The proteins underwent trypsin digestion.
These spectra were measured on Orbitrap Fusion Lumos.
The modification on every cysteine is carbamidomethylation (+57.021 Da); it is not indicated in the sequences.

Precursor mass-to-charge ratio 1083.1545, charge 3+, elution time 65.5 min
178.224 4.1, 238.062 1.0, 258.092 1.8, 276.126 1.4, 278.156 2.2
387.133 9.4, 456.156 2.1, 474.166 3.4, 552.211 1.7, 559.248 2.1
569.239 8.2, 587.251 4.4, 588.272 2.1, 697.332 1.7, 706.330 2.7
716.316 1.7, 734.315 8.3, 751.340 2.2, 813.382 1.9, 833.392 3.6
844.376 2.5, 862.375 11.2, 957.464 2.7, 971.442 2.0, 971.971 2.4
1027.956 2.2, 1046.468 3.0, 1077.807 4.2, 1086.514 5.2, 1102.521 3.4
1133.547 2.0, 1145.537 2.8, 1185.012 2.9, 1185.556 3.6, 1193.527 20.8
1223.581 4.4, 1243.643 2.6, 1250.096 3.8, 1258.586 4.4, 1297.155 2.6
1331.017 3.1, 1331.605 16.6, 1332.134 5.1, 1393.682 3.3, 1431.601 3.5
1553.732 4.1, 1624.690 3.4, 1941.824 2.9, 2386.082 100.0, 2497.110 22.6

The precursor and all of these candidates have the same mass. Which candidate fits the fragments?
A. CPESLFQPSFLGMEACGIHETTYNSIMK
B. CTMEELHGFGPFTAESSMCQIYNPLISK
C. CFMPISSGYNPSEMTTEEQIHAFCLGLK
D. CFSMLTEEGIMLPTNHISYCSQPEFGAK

Candidate A.

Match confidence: almost certain, 99%
Fragment ions: 278.156 is y2; 957.464 is y8; 1086.514 is y9; 1223.581 is y10; 1393.682 is y12; 697.332 is y12++; 1553.732 is y13; 1941.824 is y17; 971.442 is y17++; 1027.956 is y18++; 2386.082 is y21; 258.092 is b2; 387.133 is b3; 474.166 is b4; 587.251 is b5; 734.315 is b6; 862.375 is b7; 1046.468 is b9; 1193.527 is b10; 1185.012 is y21-NH3++; 2497.110 is y22-NH3; 456.156 is b4-H2O; 569.239 is b5-H2O; 716.316 is b6-H2O; 844.376 is b7-H2O